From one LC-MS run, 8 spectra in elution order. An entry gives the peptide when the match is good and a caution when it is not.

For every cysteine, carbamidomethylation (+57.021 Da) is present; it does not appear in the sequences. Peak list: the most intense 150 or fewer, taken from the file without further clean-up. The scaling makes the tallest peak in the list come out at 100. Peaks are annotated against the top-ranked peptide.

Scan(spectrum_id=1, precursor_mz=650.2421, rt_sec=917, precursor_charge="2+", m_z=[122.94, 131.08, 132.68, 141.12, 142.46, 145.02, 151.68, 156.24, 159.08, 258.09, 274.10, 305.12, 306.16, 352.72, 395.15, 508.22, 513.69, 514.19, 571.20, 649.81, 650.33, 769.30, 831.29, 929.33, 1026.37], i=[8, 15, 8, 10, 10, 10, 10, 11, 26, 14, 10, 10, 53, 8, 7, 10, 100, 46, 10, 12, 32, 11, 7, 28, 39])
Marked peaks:
131.08,a2
159.08,b2
258.09,int PC
274.10,b3
306.16,y2
508.22,y4
513.69,y8²⁺
514.19,y8²⁺ iso1
571.20,y9²⁺
769.30,y6
929.33,y7
1026.37,y8
Candidate: SADPCCTSDMR [good, 95%]
Monoisotopic mass: 1298.4690 Da | Precursor error: +0.5 ppm

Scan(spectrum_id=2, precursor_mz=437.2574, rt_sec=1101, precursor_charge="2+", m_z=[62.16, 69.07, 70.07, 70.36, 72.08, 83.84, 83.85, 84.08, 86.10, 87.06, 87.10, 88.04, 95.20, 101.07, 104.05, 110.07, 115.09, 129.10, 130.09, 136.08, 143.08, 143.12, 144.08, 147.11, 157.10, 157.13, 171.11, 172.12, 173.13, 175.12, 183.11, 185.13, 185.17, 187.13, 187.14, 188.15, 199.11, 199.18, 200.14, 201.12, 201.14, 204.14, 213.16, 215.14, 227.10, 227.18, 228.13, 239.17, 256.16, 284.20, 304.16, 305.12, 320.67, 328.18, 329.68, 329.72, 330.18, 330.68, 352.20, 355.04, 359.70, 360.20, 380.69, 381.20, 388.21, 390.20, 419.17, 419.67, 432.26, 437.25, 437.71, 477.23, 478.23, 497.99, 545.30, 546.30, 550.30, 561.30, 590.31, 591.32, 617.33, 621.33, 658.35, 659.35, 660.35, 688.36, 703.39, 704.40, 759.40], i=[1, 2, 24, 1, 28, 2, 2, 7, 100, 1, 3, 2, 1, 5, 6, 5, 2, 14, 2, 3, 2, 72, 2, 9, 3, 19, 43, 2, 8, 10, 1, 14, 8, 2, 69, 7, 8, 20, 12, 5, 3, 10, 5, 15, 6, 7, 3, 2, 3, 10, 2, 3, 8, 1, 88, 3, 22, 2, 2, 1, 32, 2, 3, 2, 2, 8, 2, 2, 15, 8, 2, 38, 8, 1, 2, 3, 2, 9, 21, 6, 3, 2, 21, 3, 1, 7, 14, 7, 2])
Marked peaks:
72.08,immonium V
84.08,immonium K-NH3
86.10,immonium L/I
87.10,immonium L/I iso1
129.10,y1-H2O
130.09,y1-NH3
143.12,a2
147.11,y1
171.11,b2
172.12,b2 iso1
173.13,int IS-CO
183.11,int IS-H2O
185.17,int VI-CO
199.18,int II-CO
201.12,int IS
204.14,y2
213.16,int VI
227.18,int II
284.20,b3
352.20,y7²⁺
390.20,y4
477.23,y5
478.23,y5 iso1
590.31,y6
591.32,y6 iso1
703.39,y7
704.40,y7 iso1
Candidate: AVIISGEGK [fair, 80%]

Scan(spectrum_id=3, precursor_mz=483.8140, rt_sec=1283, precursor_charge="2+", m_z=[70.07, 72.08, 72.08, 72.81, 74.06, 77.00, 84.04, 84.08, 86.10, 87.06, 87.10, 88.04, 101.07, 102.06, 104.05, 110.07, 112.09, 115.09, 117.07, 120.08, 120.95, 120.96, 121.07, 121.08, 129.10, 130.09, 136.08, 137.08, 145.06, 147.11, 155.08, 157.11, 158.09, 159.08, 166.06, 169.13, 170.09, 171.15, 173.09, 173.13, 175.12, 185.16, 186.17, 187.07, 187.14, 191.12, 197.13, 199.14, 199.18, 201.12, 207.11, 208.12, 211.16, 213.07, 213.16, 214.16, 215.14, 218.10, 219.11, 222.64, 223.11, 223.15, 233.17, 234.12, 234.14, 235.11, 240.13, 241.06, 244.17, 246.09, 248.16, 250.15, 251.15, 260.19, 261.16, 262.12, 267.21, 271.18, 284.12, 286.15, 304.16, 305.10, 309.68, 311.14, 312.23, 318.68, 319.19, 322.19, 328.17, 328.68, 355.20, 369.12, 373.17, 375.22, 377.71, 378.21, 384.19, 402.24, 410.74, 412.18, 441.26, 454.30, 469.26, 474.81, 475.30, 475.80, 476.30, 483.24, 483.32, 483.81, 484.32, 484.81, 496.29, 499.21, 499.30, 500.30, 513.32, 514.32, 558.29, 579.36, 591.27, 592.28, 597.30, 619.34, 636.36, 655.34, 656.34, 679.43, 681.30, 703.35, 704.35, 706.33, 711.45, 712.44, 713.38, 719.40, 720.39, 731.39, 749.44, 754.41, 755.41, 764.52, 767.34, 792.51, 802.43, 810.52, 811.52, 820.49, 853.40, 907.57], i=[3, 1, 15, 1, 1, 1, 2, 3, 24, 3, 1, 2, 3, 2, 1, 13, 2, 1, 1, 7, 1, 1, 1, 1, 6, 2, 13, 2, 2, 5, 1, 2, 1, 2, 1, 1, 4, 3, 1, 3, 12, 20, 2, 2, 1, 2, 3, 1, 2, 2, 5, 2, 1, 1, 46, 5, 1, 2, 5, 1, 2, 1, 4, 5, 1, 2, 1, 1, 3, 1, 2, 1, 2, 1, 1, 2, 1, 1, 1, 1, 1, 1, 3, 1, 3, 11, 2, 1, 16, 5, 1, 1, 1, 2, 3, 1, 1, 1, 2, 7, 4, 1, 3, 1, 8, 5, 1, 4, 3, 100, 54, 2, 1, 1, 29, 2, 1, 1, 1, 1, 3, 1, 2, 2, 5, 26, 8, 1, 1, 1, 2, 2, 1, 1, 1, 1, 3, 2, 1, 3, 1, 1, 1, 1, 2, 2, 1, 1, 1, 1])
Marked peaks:
70.07,immonium P
72.08,immonium V
86.10,immonium L/I
87.10,immonium L/I iso1
112.09,immonium R-NH3
157.11,y1-H2O
158.09,y1-NH3
175.12,y1
271.18,y2-NH3
474.81,precursor-H2O²⁺
475.30,precursor-NH3²⁺
475.80,precursor-NH3²⁺ iso1
476.30,precursor-NH3²⁺ iso2
483.81,precursor²⁺
496.29,y5-NH3
513.32,y5
679.43,b7
711.45,y7
792.51,b8
810.52,y8
811.52,y8 iso1
Candidate: RVVVPGALR [tentative, 60%]

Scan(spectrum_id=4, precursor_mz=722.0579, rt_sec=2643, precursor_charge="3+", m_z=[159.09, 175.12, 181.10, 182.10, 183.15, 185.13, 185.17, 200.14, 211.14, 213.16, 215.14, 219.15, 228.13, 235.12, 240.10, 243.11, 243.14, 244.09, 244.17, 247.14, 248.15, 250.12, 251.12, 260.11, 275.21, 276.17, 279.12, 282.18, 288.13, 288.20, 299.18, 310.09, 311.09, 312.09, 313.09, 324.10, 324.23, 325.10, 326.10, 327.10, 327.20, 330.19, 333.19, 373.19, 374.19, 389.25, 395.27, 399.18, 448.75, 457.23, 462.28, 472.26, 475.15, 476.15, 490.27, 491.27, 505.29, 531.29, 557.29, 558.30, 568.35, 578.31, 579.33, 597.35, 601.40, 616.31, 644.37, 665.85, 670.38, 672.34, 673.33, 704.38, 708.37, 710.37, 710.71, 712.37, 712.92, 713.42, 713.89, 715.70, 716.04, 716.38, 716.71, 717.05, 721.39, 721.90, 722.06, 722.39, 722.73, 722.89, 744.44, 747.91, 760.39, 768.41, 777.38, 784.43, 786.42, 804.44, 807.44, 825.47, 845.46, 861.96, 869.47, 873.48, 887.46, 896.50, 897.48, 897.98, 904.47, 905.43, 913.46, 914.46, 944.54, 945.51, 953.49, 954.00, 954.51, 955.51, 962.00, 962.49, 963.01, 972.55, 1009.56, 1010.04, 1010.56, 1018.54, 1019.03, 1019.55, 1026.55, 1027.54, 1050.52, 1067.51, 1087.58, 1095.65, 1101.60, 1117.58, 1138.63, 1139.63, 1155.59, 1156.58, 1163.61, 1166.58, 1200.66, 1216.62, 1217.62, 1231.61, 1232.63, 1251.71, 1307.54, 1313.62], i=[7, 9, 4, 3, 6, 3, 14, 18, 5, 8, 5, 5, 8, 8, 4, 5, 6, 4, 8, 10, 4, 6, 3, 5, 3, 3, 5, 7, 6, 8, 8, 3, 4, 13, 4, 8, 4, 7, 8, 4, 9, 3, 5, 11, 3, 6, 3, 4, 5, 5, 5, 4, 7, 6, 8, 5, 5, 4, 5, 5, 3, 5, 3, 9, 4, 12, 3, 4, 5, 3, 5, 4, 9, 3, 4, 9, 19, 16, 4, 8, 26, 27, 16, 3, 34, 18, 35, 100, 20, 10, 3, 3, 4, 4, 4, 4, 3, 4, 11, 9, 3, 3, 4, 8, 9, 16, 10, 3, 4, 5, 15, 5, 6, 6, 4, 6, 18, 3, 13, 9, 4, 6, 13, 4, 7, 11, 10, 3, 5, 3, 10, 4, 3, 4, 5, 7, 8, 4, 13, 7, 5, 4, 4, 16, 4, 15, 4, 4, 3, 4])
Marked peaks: none made
Candidate: no reliable match
A peptide near this m/z would explain some peaks: LVNYFVEEFKR, 2+, precursor 722.39. Ions: y1 175.12, b2 213.16, b3 327.20, b4 490.27, y4 579.33, y5 708.37, y6 807.44, y7 954.51, y9 1231.61

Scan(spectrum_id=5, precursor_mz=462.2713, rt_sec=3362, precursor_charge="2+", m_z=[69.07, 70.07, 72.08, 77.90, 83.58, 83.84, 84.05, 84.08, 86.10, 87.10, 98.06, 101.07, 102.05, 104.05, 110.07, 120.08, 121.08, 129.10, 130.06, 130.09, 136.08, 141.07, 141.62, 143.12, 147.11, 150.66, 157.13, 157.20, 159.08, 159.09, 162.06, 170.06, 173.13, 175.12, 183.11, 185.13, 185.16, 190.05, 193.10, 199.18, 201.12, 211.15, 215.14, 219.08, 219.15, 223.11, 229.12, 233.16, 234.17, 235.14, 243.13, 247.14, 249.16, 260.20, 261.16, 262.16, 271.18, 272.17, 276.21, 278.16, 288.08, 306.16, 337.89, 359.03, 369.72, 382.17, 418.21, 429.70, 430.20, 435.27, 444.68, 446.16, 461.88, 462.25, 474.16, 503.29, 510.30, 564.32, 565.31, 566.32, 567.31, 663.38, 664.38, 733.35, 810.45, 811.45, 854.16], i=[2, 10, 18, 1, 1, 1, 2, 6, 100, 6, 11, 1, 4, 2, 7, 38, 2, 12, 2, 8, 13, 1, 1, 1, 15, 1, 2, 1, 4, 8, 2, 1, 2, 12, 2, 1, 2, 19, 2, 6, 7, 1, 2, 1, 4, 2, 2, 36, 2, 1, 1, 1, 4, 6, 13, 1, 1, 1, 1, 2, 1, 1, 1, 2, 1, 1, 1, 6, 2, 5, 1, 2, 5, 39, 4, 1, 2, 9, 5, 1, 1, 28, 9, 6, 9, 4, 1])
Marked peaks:
72.08,immonium V
84.05,immonium E-H2O
86.10,immonium L/I
87.10,immonium L/I iso1
102.05,immonium E
120.08,immonium F
121.08,immonium F iso1
175.12,y1
201.12,int VE-CO
229.12,int VE
233.16,a2
234.17,a2 iso1
261.16,b2
262.16,b2 iso1
271.18,y2-NH3
435.27,y3
564.32,y4
663.38,y5
664.38,y5 iso1
810.45,y6
Candidate: IFVEFLR [fair, 70%]

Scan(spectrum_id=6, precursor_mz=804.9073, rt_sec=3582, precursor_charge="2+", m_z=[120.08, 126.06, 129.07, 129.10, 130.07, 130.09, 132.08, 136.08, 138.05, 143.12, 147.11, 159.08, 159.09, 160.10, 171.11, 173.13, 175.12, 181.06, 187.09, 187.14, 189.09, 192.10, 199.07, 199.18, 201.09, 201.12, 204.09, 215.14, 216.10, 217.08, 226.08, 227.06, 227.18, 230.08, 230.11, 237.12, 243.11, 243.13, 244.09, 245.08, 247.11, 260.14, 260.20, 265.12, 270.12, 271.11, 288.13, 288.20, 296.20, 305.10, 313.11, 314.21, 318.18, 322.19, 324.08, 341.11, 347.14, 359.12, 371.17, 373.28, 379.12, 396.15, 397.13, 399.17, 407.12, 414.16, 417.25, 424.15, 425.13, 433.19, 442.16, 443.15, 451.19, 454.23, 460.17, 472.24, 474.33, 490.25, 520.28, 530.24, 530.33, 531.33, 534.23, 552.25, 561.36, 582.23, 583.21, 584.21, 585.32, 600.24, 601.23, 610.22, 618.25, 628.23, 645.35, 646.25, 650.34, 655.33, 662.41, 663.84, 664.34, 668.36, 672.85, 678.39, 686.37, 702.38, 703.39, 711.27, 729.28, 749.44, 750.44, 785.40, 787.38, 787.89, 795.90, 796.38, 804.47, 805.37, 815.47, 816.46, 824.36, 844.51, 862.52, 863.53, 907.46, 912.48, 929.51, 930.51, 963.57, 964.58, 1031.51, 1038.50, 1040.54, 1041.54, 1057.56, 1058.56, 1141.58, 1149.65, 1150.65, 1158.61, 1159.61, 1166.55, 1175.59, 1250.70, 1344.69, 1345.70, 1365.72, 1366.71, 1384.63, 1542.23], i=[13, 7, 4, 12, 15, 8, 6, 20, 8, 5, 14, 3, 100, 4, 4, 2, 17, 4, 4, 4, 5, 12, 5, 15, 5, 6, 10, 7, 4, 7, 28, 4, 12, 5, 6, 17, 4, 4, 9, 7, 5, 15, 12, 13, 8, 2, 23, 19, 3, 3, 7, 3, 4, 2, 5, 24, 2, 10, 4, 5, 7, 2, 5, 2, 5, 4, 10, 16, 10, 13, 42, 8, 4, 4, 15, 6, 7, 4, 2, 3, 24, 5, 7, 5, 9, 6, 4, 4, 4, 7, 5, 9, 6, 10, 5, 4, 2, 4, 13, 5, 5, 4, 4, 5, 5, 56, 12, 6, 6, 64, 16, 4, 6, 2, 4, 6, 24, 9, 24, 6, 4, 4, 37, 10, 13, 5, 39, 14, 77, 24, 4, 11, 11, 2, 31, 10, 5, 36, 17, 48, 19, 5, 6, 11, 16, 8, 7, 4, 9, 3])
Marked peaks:
129.10,y1-H2O
130.09,y1-NH3
147.11,y1
159.09,immonium W
160.10,immonium W iso1
173.13,int IS-CO
187.14,int TI-CO
189.09,int ST
199.07,int DT-H2O
201.12,int IS
215.14,int TI
216.10,a2
217.08,int DT
226.08,b2-H2O
227.06,b2-NH3
230.08,int ND
244.09,b2
260.14,int TW-CO
260.20,y2
270.12,int TW-H2O
288.13,int TW
341.11,b3-H2O
359.12,b3
373.28,y3
442.16,b4-H2O
460.17,b4
474.33,y4
561.36,y5
618.25,a5
628.23,b5-H2O
646.25,b5
662.41,y6
729.28,b6-H2O
749.44,y7
750.44,y7 iso1
795.90,precursor-H2O²⁺
844.51,y8-H2O
862.52,y8
863.53,y8 iso1
963.57,y9
964.58,y9 iso1
1149.65,y10
1150.65,y10 iso1
1250.70,y11
1365.72,y12
Candidate: ENDTWTISTSTLLK [firm, 99%]
Monoisotopic mass: 1607.8043 Da | Precursor error: -2.6 ppm
Another precursor seems to contribute: IISMQMGGDLGAVYR, 2+, precursor 805.90. Ions: y1 175.12, b2 227.18, b3 314.21, y6 678.39, y9 907.46, y10 1038.50, y13 1384.63

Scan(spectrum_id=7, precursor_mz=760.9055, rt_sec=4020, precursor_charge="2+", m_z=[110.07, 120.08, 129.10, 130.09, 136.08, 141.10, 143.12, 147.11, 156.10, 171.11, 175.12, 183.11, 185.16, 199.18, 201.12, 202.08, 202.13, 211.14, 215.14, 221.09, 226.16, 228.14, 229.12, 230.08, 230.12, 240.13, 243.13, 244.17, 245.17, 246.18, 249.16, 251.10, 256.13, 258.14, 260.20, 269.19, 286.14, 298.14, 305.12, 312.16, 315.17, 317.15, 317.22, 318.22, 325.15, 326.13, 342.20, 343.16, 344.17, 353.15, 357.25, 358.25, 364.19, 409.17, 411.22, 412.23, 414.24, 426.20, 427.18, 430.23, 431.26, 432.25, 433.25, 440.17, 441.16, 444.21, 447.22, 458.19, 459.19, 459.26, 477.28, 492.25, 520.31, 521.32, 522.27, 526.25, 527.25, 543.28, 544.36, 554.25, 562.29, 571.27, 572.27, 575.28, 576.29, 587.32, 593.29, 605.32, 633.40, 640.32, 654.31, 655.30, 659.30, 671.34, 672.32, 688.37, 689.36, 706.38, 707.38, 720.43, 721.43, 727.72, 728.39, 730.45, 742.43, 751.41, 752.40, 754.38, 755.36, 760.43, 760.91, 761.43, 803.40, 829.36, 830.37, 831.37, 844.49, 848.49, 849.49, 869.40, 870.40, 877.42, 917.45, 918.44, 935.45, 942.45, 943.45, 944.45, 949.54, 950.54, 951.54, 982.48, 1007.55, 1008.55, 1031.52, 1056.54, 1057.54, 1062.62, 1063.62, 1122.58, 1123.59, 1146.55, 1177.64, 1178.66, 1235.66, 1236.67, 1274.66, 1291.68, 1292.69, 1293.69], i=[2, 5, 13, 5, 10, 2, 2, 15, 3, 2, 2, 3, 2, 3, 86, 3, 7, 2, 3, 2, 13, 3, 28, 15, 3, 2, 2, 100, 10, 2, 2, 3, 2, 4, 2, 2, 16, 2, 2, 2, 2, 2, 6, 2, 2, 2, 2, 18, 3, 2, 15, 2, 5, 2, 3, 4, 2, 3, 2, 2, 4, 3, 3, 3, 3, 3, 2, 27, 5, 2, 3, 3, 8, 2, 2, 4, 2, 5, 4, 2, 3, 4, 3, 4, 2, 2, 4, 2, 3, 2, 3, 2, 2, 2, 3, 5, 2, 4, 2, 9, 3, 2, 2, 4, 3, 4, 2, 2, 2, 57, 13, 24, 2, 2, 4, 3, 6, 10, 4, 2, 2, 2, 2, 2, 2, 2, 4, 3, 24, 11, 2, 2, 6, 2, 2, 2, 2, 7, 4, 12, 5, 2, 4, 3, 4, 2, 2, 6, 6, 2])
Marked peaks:
129.10,y1-H2O
130.09,y1-NH3
136.08,immonium Y
147.11,y1
246.18,y2
258.14,a3
286.14,b3
317.22,y3
318.22,y3 iso1
414.24,y4-NH3
431.26,y4
659.30,b6-H2O
730.45,y7
844.49,y8
1007.55,y9
1008.55,y9 iso1
1122.58,y10
1123.59,y10 iso1
1235.66,y11
1236.67,y11 iso1
Candidate: GDILDYNSVLNAVK [good, 90%]
Monoisotopic mass: 1519.7882 Da | Precursor error: +5.4 ppm

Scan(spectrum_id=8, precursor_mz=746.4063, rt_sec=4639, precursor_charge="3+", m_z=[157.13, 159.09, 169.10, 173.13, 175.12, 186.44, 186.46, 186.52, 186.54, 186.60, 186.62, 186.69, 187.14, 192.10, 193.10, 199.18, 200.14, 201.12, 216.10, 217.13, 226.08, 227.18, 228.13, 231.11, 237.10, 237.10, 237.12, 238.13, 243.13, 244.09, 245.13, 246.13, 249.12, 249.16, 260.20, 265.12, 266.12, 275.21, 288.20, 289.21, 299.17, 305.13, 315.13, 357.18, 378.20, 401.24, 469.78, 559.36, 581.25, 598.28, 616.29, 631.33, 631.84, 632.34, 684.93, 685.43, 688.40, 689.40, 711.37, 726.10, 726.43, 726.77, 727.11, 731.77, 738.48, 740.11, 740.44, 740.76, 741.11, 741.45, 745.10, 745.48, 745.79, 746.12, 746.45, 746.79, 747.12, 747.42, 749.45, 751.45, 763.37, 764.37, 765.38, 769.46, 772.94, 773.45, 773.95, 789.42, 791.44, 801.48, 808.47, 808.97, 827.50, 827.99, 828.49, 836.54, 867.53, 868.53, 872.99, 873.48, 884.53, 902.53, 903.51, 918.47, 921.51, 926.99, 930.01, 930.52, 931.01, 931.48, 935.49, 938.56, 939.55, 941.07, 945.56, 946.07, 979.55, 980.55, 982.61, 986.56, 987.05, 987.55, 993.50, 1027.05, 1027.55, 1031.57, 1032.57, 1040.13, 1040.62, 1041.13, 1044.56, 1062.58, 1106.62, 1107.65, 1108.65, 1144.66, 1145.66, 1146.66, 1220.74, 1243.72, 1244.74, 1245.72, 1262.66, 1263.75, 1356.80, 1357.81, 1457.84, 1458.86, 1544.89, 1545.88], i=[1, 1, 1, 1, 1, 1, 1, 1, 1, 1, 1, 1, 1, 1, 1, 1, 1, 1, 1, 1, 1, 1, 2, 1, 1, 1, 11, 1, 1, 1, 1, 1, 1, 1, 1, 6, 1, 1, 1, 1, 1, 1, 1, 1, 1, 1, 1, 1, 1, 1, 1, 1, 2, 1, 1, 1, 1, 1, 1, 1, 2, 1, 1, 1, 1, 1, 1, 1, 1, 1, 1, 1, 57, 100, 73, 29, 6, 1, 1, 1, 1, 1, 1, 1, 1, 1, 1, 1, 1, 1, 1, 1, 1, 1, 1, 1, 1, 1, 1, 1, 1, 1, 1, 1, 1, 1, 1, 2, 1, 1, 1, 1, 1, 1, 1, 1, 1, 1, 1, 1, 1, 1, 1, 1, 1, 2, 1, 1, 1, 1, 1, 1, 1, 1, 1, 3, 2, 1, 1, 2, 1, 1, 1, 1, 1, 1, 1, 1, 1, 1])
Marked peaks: none made
Candidate: unknown

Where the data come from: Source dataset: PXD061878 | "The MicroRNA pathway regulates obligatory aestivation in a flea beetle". The sample is from Psylliodes chrysocephalus. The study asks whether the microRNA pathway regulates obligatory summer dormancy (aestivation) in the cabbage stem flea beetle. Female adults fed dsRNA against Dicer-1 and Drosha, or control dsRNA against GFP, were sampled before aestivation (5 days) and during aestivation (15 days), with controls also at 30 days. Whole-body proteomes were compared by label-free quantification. Recorded for this sample: material: whole body, adult females (pool of 4). Proteins were subjected to digestion with trypsin. The mass spectrometer used was Q Exactive, with HCD as the fragmentation method.